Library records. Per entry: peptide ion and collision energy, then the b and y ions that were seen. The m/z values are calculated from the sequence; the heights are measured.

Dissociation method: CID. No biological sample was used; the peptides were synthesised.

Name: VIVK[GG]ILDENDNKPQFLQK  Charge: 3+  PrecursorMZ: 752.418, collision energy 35
312.23 / 59 [b3]
388.26 / 59 [y3]
444.77 / 29 [y7++]
501.79 / 294 [y8++]
535.32 / 88 [y4]
554.37 / 176 [b4]
559.30 / 29 [y9++]
616.33 / 206 [y10++]
663.38 / 59 [y5]
667.45 / 206 [b5]
680.85 / 294 [y11++]
684.36 / 29 [b11++]
738.36 / 382 [y12++]
760.44 / 411 [y6]
780.53 / 147 [b6]
794.90 / 999 [y13++]
796.94 / 29 [b13++]
851.44 / 646 [y14++]
860.97 / 59 [b14++]
888.53 / 29 [y7]
895.56 / 118 [b7]
934.50 / 59 [b15++]
972.51 / 617 [y15++]
991.04 / 59 [b16++]
1002.57 / 88 [y8]
1022.05 / 881 [y16++]
1024.60 / 59 [b8]
1055.07 / 88 [b17++]
1078.59 / 88 [y17++]
1253.67 / 59 [b10]

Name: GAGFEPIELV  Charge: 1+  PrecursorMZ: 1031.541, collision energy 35
462.20 / 20 [b5]
570.35 / 470 [y5]
672.34 / 170 [b7]
699.39 / 50 [y6]
801.38 / 400 [b8]
846.46 / 20 [y7]
903.48 / 50 [y8]
914.46 / 999 [b9]

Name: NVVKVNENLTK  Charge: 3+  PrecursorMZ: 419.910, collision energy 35
147.11 / 120 [y1]
214.12 / 20 [b2]
221.14 / 80 [b4++]
238.15 / 40 [y4++]
248.16 / 310 [y2]
270.68 / 270 [b5++]
302.67 / 30 [y5++]
313.19 / 20 [b3]
327.70 / 160 [b6++]
359.69 / 470 [y6++]
361.24 / 370 [y3]
392.22 / 180 [b7++]
409.22 / 360 [y7++]
441.28 / 420 [b4]
449.24 / 100 [b8++]
473.27 / 90 [y8++]
475.29 / 669 [y4]
505.79 / 130 [b9++]
522.81 / 430 [y9++]
540.35 / 220 [b5]
556.31 / 170 [b10++]
572.34 / 999 [y10++]
604.33 / 509 [y5]
654.39 / 60 [b6]
718.37 / 430 [y6]
783.44 / 30 [b7]
817.44 / 50 [y7]
897.48 / 20 [b8]

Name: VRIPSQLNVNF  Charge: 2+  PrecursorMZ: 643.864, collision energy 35
256.18 / 174 [b2]
280.13 / 430 [y2]
341.21 / 58 [b6++]
369.26 / 325 [b3]
379.20 / 93 [y3]
397.75 / 23 [b7++]
454.77 / 197 [b8++]
466.31 / 23 [b4]
493.24 / 139 [y4]
504.30 / 639 [b9++]
553.35 / 372 [b5]
561.32 / 941 [b10++]
594.33 / 23 [y10++]
606.32 / 163 [y5]
681.40 / 256 [b6]
734.38 / 35 [y6]
794.49 / 395 [b7]
821.42 / 23 [y7]
908.53 / 337 [b8]
918.47 / 349 [y8]
1007.60 / 999 [b9]
1031.55 / 197 [y9]
1121.64 / 70 [b10]